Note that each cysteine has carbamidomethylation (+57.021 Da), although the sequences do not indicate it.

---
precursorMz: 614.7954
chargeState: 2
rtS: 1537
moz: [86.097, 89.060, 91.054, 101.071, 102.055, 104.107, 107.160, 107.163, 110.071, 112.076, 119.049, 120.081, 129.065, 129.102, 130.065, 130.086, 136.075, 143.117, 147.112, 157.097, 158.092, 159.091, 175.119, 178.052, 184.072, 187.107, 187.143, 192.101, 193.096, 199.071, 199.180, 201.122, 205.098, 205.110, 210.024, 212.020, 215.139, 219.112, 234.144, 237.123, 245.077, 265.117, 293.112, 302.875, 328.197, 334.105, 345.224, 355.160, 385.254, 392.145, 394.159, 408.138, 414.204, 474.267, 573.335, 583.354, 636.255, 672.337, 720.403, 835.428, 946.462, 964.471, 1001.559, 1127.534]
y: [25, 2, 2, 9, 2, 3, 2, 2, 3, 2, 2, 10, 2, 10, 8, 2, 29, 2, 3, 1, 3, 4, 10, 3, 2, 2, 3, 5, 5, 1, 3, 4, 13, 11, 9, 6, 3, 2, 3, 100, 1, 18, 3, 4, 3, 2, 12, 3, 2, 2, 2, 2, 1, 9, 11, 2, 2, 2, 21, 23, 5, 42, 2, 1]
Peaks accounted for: a2 (237.123) | y8 (964.471) | Y immonium (136.075) | L/I immonium (86.097) | y7 (835.428) | y6 (720.403) | b2 (265.117) | y3 (345.224) | y5 (573.335) | F immonium (120.081) | y1 (175.119) | y4 (474.267) | y8-H2O (946.462) | internal YE (293.112) | y1-NH3 (158.092) | y3-NH3 (328.197) | E immonium (102.055) | internal EDF (392.145) | internal YED (408.138) | b3 (394.159) | y9 (1127.534) | internal ED (245.077)
Sequence: TYEDFVEGLR
Match probability: 0.99
Monoisotopic mass: 1227.5772 Da
Mass error: -0.7 ppm
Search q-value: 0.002
Termini: one end was not made by the enzyme

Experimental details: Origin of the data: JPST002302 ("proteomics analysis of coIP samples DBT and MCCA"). This sample is of Mus musculus origin. Sample conditions: genotype: wild type; treatment: anti-MCCA antibody pull-down. Digestion: trypsin. Note that the data were acquired on Q Exactive with HCD fragmentation.